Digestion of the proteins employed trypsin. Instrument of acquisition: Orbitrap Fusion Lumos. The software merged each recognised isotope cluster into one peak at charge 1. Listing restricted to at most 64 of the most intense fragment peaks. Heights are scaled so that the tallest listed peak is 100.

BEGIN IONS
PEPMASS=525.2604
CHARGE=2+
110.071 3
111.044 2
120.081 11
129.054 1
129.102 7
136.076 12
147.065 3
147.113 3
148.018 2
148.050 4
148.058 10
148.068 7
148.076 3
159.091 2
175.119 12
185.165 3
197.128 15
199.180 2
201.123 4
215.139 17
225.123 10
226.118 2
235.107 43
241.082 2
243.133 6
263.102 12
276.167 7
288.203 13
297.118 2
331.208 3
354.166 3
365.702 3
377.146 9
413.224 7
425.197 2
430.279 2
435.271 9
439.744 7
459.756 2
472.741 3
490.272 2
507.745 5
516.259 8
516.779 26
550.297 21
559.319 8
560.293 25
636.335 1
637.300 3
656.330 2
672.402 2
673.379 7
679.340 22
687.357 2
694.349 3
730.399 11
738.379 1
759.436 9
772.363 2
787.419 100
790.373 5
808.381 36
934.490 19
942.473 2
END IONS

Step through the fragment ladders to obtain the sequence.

The precursor appears at m/z 525.2604 with charge 2+; its neutral mass is 1048.506 Da.

y ladder as read from the C-terminus, with water plus a proton (19.018) as the base:
y1 175.119: +156.101 = R
y2 276.167: +101.048 = T
y3 413.224: +137.057 = H
y4 560.293: +147.069 = F
y5 673.379: +113.086 = L/I
y6 730.399: +57.020 = G
y7 787.419: +57.020 = G
y8 934.490: +147.071 = F
MH+ minus the last y ion: 115.02 = D

b ions read from the N-terminal end; the starting point is a proton (1.007):
b2 263.102: +262.095 = a gap (could be D + F, or M + M, in either order)
b 377.146: +114.044 = maybe N, or G + G
b 637.300: +260.154 = a gap (could be F + L/I, in either order)
Final b -> MH+ less water: 394.20 = a gap, not read here

Answer: the peptide is DFGGIFHTR, with calculated mass 1048.509 Da. The ladders do not distinguish L from I.

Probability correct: 0.99
Assigned peaks: 175.119 y1; 276.167 y2; 413.224 y3; 560.293 y4; 673.379 y5; 730.399 y6; 365.702 y6(2+); 787.419 y7; 934.490 y8; 263.102 b2; 377.146 b4; 637.300 b6; 235.107 a2; 516.259 precursor-H2O(2+); 110.071 imm. H; 120.081 imm. F